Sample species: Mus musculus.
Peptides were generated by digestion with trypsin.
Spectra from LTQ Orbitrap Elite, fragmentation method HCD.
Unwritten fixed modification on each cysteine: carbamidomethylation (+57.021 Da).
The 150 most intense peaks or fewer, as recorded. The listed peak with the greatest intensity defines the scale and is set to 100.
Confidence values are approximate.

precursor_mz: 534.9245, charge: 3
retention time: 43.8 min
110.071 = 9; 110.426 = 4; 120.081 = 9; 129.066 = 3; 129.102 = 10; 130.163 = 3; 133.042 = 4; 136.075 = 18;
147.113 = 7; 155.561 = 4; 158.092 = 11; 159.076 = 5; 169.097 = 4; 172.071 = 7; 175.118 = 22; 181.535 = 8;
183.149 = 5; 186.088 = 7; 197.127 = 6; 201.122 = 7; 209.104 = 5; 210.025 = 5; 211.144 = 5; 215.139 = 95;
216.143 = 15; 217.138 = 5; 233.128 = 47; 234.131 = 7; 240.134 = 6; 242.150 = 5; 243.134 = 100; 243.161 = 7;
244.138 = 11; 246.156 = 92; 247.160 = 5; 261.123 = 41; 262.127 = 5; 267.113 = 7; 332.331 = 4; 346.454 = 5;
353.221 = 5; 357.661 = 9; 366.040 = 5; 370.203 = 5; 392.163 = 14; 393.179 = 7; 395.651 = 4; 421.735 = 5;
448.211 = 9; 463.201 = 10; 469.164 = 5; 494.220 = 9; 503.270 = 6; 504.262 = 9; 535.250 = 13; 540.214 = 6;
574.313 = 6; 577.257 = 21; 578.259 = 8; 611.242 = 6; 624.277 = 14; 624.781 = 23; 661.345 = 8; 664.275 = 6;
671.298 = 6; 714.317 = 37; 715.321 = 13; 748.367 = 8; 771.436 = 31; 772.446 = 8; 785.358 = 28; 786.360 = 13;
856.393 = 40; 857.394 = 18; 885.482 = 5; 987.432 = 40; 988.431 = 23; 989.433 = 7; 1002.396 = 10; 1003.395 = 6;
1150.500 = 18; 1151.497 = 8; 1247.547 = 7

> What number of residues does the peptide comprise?
14 residues.

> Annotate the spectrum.
175.12: y1, 246.16: y2, 448.21: y4, 577.26: y5, 714.32: y6, 357.66: y6 2+, 785.36: y7, 393.18: y7 2+, 856.39: y8, 987.43: y9, 494.22: y9 2+, 1150.50: y10, 1247.55: y11, 624.28: y11 2+, 243.13: b2, 158.09: y1-NH3, 215.14: a2, 183.15: int(IP-CO), 209.10: int(AH), 211.14: int(IP), 233.13: int(PY-CO), 261.12: int(PY), 392.16: int(PYM), 463.20: int(PYMA), 469.16: int(HESD), 671.30: int(PYMAAH), 110.07: immonium H, 136.08: immonium Y, 216.14: a2 M+1, 234.13: int(PY-CO) M+1, 244.14: b2 M+1, 247.16: y2 M+1, 262.13: int(PY) M+1, 578.26: y5 M+1, 715.32: y6 M+1, 786.36: y7 M+1, 857.39: y8 M+1, 988.43: y9 M+1, 989.43: y9 M+2, 1151.50: y10 M+1

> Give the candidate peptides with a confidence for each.
LEIPYMAAHESDAR [99%]